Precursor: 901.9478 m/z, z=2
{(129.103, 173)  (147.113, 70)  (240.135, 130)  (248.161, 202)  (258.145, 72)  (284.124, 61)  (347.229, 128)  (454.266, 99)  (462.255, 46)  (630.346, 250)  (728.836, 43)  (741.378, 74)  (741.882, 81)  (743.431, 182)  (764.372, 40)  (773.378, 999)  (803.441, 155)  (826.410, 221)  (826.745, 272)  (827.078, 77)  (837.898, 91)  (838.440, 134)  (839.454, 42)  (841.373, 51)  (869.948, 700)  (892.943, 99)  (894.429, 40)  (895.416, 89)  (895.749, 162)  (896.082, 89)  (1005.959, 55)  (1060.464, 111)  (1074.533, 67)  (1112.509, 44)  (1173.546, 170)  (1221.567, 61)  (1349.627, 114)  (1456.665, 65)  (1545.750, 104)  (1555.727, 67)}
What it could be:
1. KEPVGAM[Oxidation]SEDLPADVTK (near certain)
Modifications: oxidation on M7
Calculated monoisotopic mass: 1801.8768 Da
Share of listed intensity explained: 75%
Cleavages seen: 11 of 16
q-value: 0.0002
From protein: serine--tRNA ligase (SerRS, Q9VQL1)
Organism: Drosophila melanogaster
Precursor neutral mass: 1801.881 Da
Order not fixed by the main ion series: P3-V4, G5-A6, S8-D10, P12-A13
Ions assigned: 773.38 = y15++, 869.95 = p-CH4SO++, 630.35 = y6, 248.16 = y2, 743.43 = y7, 129.10 = y1-H2O, 1173.55 = b11, 240.14 = b2-H2O, 347.23 = y3, 1349.63 = y13, 1060.46 = b10, 1545.75 = y15, 892.94 = p-H2O++, 454.27 = b4, 837.90 = y16++, 741.88 = y15-CH4SO++ isotope, 741.38 = y15-CH4SO++, 258.15 = b2, 147.11 = y1, 1074.53 = y10, 1555.73 = b15, 1456.67 = b14, 1221.57 = y11, 284.12 = internal PAD, 462.26 = y4, 728.84 = b14++, 764.37 = y15-H2O++

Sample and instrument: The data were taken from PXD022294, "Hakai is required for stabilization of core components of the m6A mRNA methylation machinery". Species of origin: Drosophila melanogaster. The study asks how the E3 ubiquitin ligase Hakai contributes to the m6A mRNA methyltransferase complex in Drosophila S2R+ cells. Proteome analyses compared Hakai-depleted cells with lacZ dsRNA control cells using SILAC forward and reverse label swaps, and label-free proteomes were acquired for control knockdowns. Experimental condition: strain: S2R+; material: cells; silac mix: Hakai knockdown (heavy) vs lacZ control knockdown (light), forward. Proteins were digested with trypsin. MS2 spectra: HCD, acquired on Q Exactive Plus.